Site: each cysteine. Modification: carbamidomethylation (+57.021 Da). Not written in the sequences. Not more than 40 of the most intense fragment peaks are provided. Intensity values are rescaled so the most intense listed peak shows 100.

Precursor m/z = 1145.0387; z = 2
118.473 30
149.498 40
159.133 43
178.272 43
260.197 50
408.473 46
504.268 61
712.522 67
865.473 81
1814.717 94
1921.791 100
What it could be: {"TTDESFESLEGEVFTIEDIK": "60%", "other": "40%"}
Precursor neutral mass: 2288.063 Da
Peak assignments: {"y2": 260.197, "y4": 504.268, "y7": 865.473}

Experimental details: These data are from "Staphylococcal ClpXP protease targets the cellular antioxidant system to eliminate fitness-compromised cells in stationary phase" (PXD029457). Sampled organism(s): Staphylococcus aureus. Protease used: trypsin. MS instrument: Orbitrap Fusion Lumos.